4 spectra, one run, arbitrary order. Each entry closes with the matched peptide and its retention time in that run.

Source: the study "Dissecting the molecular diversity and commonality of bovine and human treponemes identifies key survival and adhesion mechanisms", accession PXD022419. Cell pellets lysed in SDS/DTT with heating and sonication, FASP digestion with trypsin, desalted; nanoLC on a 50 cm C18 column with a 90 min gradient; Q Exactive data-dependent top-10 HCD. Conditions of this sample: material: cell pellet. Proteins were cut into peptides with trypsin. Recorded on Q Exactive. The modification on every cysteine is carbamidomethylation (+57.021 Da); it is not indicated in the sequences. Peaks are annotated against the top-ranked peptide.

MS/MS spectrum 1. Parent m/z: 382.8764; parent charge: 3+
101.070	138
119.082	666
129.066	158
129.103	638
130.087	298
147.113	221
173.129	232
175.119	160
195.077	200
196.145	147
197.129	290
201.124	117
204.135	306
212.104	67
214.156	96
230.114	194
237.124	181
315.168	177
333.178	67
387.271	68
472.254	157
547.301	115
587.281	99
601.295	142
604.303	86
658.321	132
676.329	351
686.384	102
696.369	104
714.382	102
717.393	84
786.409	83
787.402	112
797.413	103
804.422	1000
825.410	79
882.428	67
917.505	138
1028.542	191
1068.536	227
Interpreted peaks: 147.113 y1 +K, 204.135 y2 +G, 333.178 y3 +E, 604.303 y5 +RD, 717.393 y6 +I, 804.422 y7 +S, 917.505 y8 +I, 230.114 b2 +TQ, 129.103 y1-H2O, 130.087 y1-NH3, 315.168 y3-H2O, 587.281 y5-NH3, 786.409 y7-H2O, 787.402 y7-NH3, 1028.542 y9-NH3, 212.104 b2-H2O, 797.413 b7-NH3, 173.129 internal IS-CO, 201.124 internal IS, 472.254 internal SIRD, 101.070 Imm-Q
What it could be:
- TQISIRDEGK | 99%
Eluted at 22.0 min

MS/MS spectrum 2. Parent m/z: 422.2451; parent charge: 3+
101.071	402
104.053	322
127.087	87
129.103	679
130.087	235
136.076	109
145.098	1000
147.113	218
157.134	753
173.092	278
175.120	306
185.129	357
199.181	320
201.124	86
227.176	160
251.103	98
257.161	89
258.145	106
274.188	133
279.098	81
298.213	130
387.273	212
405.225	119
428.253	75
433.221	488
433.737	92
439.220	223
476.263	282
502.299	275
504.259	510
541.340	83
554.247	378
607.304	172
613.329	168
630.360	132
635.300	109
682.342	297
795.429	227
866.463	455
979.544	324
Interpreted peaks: 147.113 y1 +K, 439.220 y3 +YE, 554.247 y4 +D, 682.342 y5 +K, 795.429 y6 +L, 866.463 y7 +A, 433.737 y7++, 979.544 y8 +L, 173.092 b2 +TA, 129.103 y1-H2O, 130.087 y1-NH3, 258.145 y2-H2O, 145.098 a2, 298.213 internal AIL, 428.253 internal ALKD, 136.076 Imm-Y
What it could be:
- TAILALKDYEK | 99%
Another precursor seems to contribute: RFEAMQDIVR [z=3] - 175.120 y1, 274.188 y2, 387.273 y3, 433.221 b3, 502.299 y4, 504.259 b4, 630.360 y5, 635.300 b5
Eluted at 41.2 min

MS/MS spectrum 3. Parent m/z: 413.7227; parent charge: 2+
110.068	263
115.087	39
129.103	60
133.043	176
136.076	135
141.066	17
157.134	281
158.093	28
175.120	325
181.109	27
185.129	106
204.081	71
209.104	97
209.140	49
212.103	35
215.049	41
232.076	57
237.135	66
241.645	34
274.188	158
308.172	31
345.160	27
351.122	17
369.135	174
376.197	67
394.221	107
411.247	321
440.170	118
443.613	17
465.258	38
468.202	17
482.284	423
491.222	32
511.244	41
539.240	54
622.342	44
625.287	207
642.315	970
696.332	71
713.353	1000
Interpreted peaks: 175.120 y1 +R, 274.188 y2 +V, 411.247 y3 +H, 482.284 y4 +A, 241.645 y4++, 642.315 y5 +C, 713.353 y6 +A, 185.129 b2 +IA, 345.160 b3 +C, 158.093 y1-NH3, 394.221 y3-NH3, 465.258 y4-NH3, 625.287 y5-NH3, 696.332 y6-NH3, 157.134 a2, 181.109 internal AH-CO, 204.081 internal AC-CO, 209.104 internal AH, 209.140 internal HV-CO, 232.076 internal AC, 237.135 internal HV, 308.172 internal AHV, 369.135 internal CAH, 440.170 internal ACAH, 468.202 internal CAHV, 133.043 Imm-C(cam)
What it could be:
- IACAHVR | 99%
Eluted at 15.2 min

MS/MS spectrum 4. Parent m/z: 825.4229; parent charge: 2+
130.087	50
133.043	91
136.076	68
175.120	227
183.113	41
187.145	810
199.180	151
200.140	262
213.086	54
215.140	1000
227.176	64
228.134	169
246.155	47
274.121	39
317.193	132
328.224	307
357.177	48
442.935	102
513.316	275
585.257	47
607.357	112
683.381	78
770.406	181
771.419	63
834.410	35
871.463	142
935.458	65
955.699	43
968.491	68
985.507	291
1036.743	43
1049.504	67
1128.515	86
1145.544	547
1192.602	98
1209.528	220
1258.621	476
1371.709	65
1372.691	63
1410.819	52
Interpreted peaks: 175.120 y1 +R, 246.155 y2 +A, 317.193 y3 +A, 513.316 y5 +PV, 834.410 y8 +SSM[Oxidation], 935.458 y9 +T, 1049.504 y10 +N, 1209.528 y11 +C, 215.140 b2 +TI, 328.224 b3 +I, 683.381 y7-CH4SO, 871.463 y9-CH4SO, 985.507 y10-CH4SO, 1145.544 y11-CH4SO, 1258.621 y12-CH4SO, 1371.709 y13-CH4SO, 187.145 a2, 199.180 internal II-CO, 227.176 internal II, 274.121 internal IC, 133.043 Imm-C(cam)
What it could be:
- TIIICNTSSM[Oxidation]PVAAR | 99%
Eluted at 39.1 min